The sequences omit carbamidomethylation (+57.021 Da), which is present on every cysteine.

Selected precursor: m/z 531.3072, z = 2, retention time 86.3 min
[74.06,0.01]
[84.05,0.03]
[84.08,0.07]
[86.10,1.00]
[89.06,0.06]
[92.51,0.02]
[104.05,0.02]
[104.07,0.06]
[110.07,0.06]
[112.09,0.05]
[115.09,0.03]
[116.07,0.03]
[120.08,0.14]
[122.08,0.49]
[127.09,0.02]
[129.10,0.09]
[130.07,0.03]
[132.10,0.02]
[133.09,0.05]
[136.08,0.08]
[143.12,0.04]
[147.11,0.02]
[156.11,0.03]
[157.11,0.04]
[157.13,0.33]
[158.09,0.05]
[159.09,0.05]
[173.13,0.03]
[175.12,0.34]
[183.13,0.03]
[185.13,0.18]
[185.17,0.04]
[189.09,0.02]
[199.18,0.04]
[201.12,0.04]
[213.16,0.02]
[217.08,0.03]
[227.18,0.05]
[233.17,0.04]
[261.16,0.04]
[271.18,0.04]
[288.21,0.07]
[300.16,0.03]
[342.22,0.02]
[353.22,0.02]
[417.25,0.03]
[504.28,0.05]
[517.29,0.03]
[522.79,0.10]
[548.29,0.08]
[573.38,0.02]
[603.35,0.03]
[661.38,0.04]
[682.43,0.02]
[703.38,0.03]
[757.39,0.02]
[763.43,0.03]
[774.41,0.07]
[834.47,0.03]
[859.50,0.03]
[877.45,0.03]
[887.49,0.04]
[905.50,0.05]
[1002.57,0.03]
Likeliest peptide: RAAAFWALR
Estimated confidence: very high
Elemental formula: C50H76N16O10
Calculated monoisotopic mass: 1060.5930 Da
Mass error: +6.4 ppm
Observed mass: 1060.600 Da
Specificity: one end was not made by the enzyme
Assigned peaks:
86.10	immonium L/I
175.12	y(1)
157.13	internal-AL-CO
185.13	internal-AL
120.08	immonium F
522.79	precursor-NH3^2
774.41	b(7)
288.21	y(2)
158.09	y(1)-NH3
905.50	y(8)
112.09	immonium R-NH3
159.09	immonium W
887.49	b(8)
271.18	y(2)-NH3
157.11	y(1)-H2O
859.50	a(8)
834.47	y(7)
703.38	b(6)
763.43	y(6)
517.29	b(5)
342.22	y(3)-NH3
757.39	b(7)-NH3

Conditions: The study covers Ixodes scapularis and Oryctolagus cuniculus. Experimental condition: extract: urea protein extract, trypsin digest. Peptides were generated by digestion with trypsin. Run on Q Exactive HF.